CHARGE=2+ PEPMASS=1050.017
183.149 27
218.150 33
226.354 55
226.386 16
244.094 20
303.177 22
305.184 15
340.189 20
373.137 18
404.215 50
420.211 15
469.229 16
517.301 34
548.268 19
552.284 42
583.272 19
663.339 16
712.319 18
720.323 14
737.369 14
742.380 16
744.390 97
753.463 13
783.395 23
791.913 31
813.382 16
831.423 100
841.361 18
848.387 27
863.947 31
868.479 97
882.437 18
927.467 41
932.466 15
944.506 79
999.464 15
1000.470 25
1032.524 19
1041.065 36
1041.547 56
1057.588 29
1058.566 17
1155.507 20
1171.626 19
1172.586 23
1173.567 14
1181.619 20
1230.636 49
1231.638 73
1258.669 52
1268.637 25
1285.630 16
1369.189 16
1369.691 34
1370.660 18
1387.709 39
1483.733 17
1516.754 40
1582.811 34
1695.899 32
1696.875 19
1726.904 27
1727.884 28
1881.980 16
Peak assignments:
  305.184 y3 +GTK
  420.211 y4 +D
  548.268 y5 +Q
  744.390 y7 +PV
  831.423 y8 +S
  944.506 y9 +L
  1057.588 y10 +I
  1171.626 y11 +N
  1258.669 y12 +S
  1387.709 y13 +E
  1516.754 y14 +E
  1726.904 y16 +PI
  863.947 y16^2
  244.094 b3 +GGE
  373.137 b4 +E
  583.272 b6 +PI
  712.319 b7 +E
  841.361 b8 +E
  1155.507 b11 +SNI
  1369.691 y13-H2O
  340.189 int(EPI)
  469.229 int(EEPI)
Putative peptide: GGEEPIEESNILSPVQDGTK (confidence 0.99)
Mods: none
Calculated monoisotopic mass: 2098.0066 Da
Intensity explained: 38%
Backbone bonds with an ion: 13 of 19
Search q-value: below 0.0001
From protein: Inositol 1,4,5-trisphosphate-gated calcium channel ITPR2 (ITPR2, Q14571)
Position in protein: 1148-1167
Protein's organism: Homo sapiens
Neutral mass: 2098.019 Da
Order not fixed by the main ion series: G1-E3, P5-I6, P14-V15, G18-K20

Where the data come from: Sample organism: Homo sapiens. Pan-14-3-3 antibody immunoprecipitation from 1 mg lysate on protein A/G magnetic beads, on-bead trypsin digestion, C18 desalting; nanoLC C18 50 cm, 68 min gradient, Orbitrap Exploris 480, DDA HCD positive mode. Experimental condition: strain: MCF7; material: cells; extract: pan-14-3-3 immunoprecipitation. Protein digestion was performed with trypsin. Instrument and fragmentation method: Orbitrap Exploris 480, HCD.